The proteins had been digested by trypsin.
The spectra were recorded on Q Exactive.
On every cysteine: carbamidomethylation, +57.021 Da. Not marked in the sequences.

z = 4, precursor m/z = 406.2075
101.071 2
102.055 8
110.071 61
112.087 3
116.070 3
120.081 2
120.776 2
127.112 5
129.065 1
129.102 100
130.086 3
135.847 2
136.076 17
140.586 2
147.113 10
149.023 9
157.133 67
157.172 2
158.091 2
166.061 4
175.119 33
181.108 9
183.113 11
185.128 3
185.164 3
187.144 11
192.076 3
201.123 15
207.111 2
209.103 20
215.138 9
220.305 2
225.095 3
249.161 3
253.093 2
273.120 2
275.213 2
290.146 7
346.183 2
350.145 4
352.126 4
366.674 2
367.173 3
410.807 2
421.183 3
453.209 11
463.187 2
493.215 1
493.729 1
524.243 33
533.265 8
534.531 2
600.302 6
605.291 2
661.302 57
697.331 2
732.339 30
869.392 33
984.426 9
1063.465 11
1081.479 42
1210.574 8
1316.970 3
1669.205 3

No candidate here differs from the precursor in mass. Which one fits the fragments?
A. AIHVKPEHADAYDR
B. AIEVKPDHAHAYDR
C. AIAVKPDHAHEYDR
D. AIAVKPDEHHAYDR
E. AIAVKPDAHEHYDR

B
Number of matched b and y ions: 5 for A, 12 for B, 4 for C, 6 for D and 4 for E.

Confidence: 99%
Explained peaks:
mz,ion
102.06,E immonium
110.07,H immonium
112.09,R-NH3 immonium
136.08,Y immonium
157.13,a2
158.09,y1-NH3
175.12,y1
181.11,internal HA-CO
185.13,b2
209.10,internal HA
253.09,internal DH
273.12,y2-NH3
290.15,y2
350.15,internal PDH
366.67,y6++
421.18,internal PDHA
453.21,y3
524.24,y4
605.29,y10++
661.30,y5
732.34,y6
869.39,y7
984.43,y8
1063.47,y9-H2O
1081.48,y9